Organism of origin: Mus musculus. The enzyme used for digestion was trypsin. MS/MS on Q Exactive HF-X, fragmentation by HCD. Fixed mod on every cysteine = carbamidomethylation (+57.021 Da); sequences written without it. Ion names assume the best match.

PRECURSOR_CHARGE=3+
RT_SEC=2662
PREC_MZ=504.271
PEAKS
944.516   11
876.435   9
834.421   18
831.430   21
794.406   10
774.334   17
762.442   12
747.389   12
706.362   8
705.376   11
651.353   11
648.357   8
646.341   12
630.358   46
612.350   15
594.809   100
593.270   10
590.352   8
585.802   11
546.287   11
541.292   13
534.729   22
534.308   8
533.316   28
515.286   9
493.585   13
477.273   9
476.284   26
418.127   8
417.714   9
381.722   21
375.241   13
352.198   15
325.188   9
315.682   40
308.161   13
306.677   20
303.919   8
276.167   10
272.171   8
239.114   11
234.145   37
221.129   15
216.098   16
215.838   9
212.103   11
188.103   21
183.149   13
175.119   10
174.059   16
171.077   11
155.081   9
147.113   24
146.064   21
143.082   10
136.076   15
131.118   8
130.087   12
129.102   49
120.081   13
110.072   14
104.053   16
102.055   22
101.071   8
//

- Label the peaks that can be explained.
  - 175.119: y1 +R
- 276.167: y2 +T
- 476.284: y4 +TV
- 630.358: y6 +PG
- 315.682: y6++
- 831.430: y8 +SN
- 944.516: y9 +I
- 541.292: y10++ +H
- 648.357: y12++ +IT
- 216.098: b2 +NT
- 612.350: y6-H2O
- 306.677: y6-H2O++
- 188.103: a2
- 352.198: internal ITH
- 110.072: imm(H)

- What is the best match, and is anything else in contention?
  NTITHISNPGTVTR
P(correct): 99%